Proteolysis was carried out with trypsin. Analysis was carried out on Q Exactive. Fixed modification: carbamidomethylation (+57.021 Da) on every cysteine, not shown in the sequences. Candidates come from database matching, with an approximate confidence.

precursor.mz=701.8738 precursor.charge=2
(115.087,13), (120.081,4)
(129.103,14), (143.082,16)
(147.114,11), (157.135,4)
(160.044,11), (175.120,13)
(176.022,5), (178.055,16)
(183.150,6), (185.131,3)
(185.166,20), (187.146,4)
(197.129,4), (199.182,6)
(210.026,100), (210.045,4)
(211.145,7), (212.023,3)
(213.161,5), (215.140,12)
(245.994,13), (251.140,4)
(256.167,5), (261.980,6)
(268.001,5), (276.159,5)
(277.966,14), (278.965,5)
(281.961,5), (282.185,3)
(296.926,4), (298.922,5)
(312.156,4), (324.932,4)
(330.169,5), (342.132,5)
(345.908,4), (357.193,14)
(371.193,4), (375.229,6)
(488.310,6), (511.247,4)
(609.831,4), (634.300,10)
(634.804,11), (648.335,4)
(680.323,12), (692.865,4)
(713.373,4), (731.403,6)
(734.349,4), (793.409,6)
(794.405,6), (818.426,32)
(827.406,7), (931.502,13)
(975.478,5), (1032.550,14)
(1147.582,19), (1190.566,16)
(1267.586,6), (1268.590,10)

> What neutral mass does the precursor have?
The m/z less the proton mass (1.00728), all multiplied by 2, is 1401.733 Da.

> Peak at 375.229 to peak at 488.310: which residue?
A residue mass of 113.084, that of leucine or isoleucine (L/I), matches the observed gap of 113.081.

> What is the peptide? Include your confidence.
AALDTLSQDLVEK (very strong)

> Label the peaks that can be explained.
y1	147.114
y2	276.159
y3	375.229
y4	488.310
y6	731.403
y7	818.426
y8	931.502
y9	1032.550
y10	1147.582
b2	143.082
b3	256.167
b4	371.193
y1-H2O	129.103
y6-H2O	713.373
y6-H2O^2	357.193
a2	115.087
parent-H2O^2	692.865
int(LDT-H2O)	312.156
int(LDT)	330.169

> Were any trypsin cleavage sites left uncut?
Missed cleavages: none.

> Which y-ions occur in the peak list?
y1, y2, y3, y4, y6, y7, y8, y9 and y10.

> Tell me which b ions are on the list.
b2, b3 and b4.